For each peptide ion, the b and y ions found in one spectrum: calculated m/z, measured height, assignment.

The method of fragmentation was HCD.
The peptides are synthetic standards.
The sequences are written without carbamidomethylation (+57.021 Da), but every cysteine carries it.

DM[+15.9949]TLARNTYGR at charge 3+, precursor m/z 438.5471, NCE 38
175.119	302	y1
232.140	214	y2
263.070	130	b2
364.117	26	b3
383.701	167	y6^2
395.204	233	y3
419.220	838	y7^2
475.762	999	y8^2
496.251	220	y4
526.286	760	y9^2
610.294	296	y5

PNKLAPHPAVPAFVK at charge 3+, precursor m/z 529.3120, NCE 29
147.113	900	y1
197.128	110	y3^2
212.103	356	b2
246.181	233	y2
340.198	61	b3
379.719	320	b7^2
414.753	769	y8^2
453.282	80	b4
483.282	184	y9^2
513.298	190	b10^2
524.319	203	b5
531.808	206	y10^2
561.340	603	y5
567.327	72	y11^2
597.343	351	b12^2
623.869	314	y12^2
660.408	229	y6
670.877	212	b13^2
687.916	430	y13^2
731.445	228	y7
744.938	387	y14^2
758.431	387	b7
828.498	999	y8
1062.609	210	y10

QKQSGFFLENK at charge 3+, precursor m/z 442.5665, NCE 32
147.113	222	y1
252.145	59	y4^2
257.161	54	b2
261.156	999	y2
265.140	49	b5^2
325.679	78	y5^2
338.674	11	b6^2
385.219	36	b3
390.198	493	y3
399.213	20	y6^2
471.240	10	y8^2
503.282	926	y4
529.273	70	b5
599.317	16	y10^2
650.351	631	y5
676.341	65	b6
797.419	65	y6
823.410	17	b7
854.441	32	y7
941.473	33	y8
1069.531	13	y9

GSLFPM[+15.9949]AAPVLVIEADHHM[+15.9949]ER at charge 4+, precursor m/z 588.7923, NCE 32
145.061	91	b2
175.119	127	y1
258.145	345	b3
294.632	16	y4^2
304.162	86	y2
363.161	249	y5^2
385.173	36	y9^3
405.213	132	b4
418.196	13	y10^3
420.674	64	y6^2
451.197	108	y3
456.193	175	y7^2
502.266	65	b5
520.714	360	y8^2
521.265	108	y13^3
544.944	11	y14^3
577.256	777	y9^2
588.256	190	y4
626.791	618	y10^2
649.301	142	b6
649.985	798	y17^3
683.333	679	y11^2
699.008	85	y18^3
720.339	257	b7
725.315	210	y5
732.867	158	y12^2
781.393	999	y13^2
791.376	112	b8
816.912	97	y14^2
840.342	100	y6
852.430	207	y15^2
888.428	28	b9
911.379	143	y7
925.948	41	y16^2
987.497	82	b10
1040.421	170	y8
1089.522	80	b20^2
1100.581	29	b11
1153.505	183	y9
1252.574	56	y10
1365.658	26	y11
1561.779	15	y13

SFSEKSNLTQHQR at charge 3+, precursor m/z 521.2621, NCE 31
175.119	47	y1
220.622	37	y3^2
235.108	189	b2
284.651	5	y4^2
303.178	112	y2
322.140	25	b3
335.175	46	y5^2
391.717	23	y6^2
440.236	226	y3
447.222	6	b8^2
448.738	7	y7^2
451.182	4	b4
492.254	203	y8^2
497.746	15	b9^2
556.302	233	y9^2
568.295	255	y4
579.277	8	b5
620.823	103	y10^2
630.304	14	b11^2
664.339	999	y11^2
666.309	14	b6
669.343	260	y5
694.334	7	b12^2
737.873	64	y12^2
780.352	82	b7
782.427	36	y6
893.436	46	b8
896.470	53	y7
983.502	111	y8
994.484	5	b9
1111.597	8	y9
1122.543	6	b10